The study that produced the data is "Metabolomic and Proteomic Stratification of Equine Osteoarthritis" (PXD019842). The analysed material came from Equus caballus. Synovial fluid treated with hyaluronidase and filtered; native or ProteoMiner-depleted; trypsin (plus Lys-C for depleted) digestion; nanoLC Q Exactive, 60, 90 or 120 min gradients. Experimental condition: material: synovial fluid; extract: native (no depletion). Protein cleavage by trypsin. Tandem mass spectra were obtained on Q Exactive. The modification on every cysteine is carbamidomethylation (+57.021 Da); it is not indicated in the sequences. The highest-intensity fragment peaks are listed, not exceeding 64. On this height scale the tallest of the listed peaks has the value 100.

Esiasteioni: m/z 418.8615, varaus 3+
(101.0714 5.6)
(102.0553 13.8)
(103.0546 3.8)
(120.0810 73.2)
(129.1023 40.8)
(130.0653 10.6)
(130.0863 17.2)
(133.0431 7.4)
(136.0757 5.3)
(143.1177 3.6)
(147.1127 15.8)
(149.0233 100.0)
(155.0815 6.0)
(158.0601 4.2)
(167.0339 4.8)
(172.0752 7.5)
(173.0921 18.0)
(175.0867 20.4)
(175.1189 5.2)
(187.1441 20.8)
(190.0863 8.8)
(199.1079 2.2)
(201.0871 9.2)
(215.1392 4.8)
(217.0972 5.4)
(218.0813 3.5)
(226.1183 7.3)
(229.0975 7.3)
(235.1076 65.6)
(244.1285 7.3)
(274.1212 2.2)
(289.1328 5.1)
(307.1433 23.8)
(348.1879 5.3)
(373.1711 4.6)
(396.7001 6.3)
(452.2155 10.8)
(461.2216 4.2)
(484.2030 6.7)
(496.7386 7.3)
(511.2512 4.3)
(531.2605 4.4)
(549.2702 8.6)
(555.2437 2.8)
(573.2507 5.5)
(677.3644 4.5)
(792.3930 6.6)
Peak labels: 147.11: y1, 307.14: y2, 549.27: y4, 677.36: y5, 792.39: y6, 396.70: y6++, 461.22: y7++, 496.74: y8++, 129.10: y1-H2O, 130.09: y1-NH3, 289.13: y2-H2O, 531.26: y4-H2O, 452.22: y7-H2O++, 235.11: a2, 173.09: int(AE-CO), 201.09: int(AE), 244.13: int(DK), 274.12: int(IC), 373.17: int(EDK), 102.06: immonium E, 120.08: immonium F, 133.04: immonium C(cam)
First choice: DFAEDKEICK - 0.99
PTMs: only the fixed ones
Chemical formula: C53H83N13O20S
Explained intensity: 58%
Observed mass: 1253.563 Da